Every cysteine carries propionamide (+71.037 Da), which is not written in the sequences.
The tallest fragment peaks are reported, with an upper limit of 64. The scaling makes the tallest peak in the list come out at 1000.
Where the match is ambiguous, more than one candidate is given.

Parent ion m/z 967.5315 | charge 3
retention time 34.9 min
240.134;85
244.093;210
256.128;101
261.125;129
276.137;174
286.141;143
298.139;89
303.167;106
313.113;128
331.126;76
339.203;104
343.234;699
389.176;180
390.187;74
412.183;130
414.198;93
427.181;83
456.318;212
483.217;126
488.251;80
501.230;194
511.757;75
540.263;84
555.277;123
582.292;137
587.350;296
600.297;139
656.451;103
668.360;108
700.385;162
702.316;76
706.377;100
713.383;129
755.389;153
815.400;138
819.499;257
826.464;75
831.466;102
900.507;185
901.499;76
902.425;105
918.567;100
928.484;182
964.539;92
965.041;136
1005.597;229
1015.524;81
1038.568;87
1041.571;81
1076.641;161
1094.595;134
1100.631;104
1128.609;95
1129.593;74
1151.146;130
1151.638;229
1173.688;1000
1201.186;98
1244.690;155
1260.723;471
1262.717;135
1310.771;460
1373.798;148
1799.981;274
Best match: AVDQSVLLM[+15.9949]KPEAELSPASVYSLLPVK (99%)
Calculated monoisotopic mass: 2899.5616 Da
Mass error: +3.8 ppm
Share of listed intensity explained: 67%
Bond coverage: 17 of 26
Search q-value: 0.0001
Order not shown by the fragments: A1-D3, P11-E14, Y21-L23, P25-K27
Matched peaks:
244.093: DQ internal
256.128: SPA internal
261.125: LM[+15.9949] internal
276.137: M[+15.9949]K internal
286.141: b3
298.139: PEA internal
313.113: DQS-H2O internal
331.126: DQS internal
343.234: y3
414.198: b4
427.181: PEAE internal
456.318: y4
483.217: b5-H2O
501.230: b5
540.263: PEAEL internal
582.292: b6-H2O
587.350: y11++
600.297: b6
713.383: b7
755.389: b14-H2O++
819.499: y7
826.464: b8
900.507: y17++
918.567: y8
964.539: y18++
965.041: y18++ isotope
1005.597: y9
1076.641: y10
1094.595: y20++
1151.146: y21++
1151.638: y21++ isotope
1173.688: y11
1260.723: y12
1373.798: y13
1799.981: y17

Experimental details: Proteins were digested with trypsin. Peptides were fragmented with HCD and the spectra were recorded on Orbitrap Exploris 240.